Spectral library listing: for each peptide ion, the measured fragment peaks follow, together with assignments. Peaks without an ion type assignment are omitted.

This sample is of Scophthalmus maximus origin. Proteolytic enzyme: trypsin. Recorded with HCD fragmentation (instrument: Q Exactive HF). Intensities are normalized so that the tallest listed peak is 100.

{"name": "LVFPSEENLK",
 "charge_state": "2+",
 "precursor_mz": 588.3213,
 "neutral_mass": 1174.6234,
 "Mz": [816.410, 185.165, 408.709, 213.160, 963.480, 482.243, 120.081, 719.356, 217.135, 129.102, 147.113, 245.129, 670.306, 799.388, 503.281, 798.402, 374.238, 1062.550, 632.331, 557.222, 945.478],
 "rel": [100, 69, 67, 64, 56, 53, 47, 29, 10, 6, 6, 6, 6, 5, 5, 5, 4, 4, 4, 3, 3],
 "annotation": ["y7", "a2", "y7²⁺", "b2", "y8", "y8²⁺", "imm(F)", "y6", "FP-CO internal", "y1-H2O", "y1", "FP internal", "PSEENL internal", "y7-NH3", "y4", "y7-H2O", "y3", "y9", "y5", "PSEEN internal", "y8-H2O"]}
Confidence: almost certain

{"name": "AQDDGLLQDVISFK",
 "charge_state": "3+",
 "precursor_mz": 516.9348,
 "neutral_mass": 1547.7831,
 "Mz": [708.392, 381.212, 836.451, 600.261, 494.298, 819.420, 572.268, 409.726, 401.168, 147.113, 288.083, 200.103, 593.365, 242.151, 244.093, 487.181, 294.181, 949.535, 183.077, 129.102, 357.177, 120.081, 583.231],
 "rel": [100, 78, 60, 55, 50, 48, 34, 32, 30, 30, 28, 27, 26, 25, 25, 22, 22, 18, 15, 15, 14, 14, 12],
 "annotation": ["y6", "y3", "y7", "b6", "y4", "y7-NH3", "a6", "y7-H2O²⁺", "DDGL internal", "y1", "DDG internal", "b2", "y5", "LQ internal", "QD internal", "b5", "y2", "y8", "b2-NH3", "y1-H2O", "LQD internal", "imm(F)", "b6-NH3"]}
Confidence: almost certain

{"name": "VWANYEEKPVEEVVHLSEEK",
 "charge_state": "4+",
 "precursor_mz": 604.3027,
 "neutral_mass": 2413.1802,
 "Mz": [710.352, 258.162, 772.713, 697.862, 286.155, 129.102, 159.092, 742.372, 972.487, 686.673, 186.087, 772.380, 841.443, 276.154, 110.071, 147.113, 890.955, 136.076, 371.691, 1394.715, 649.330],
 "rel": [100, 53, 47, 43, 43, 37, 37, 31, 27, 25, 24, 24, 21, 20, 20, 20, 19, 18, 18, 16, 15],
 "annotation": ["y18³⁺", "a2", "y19³⁺ M+1", "y12²⁺", "b2", "y1-H2O", "imm(W)", "y6", "y16²⁺", "y17³⁺", "AN internal", "y19³⁺", "y7", "y2", "imm(H)", "y1", "y15²⁺", "imm(Y)", "y6²⁺", "y12", "y11²⁺"]}
Confidence: almost certain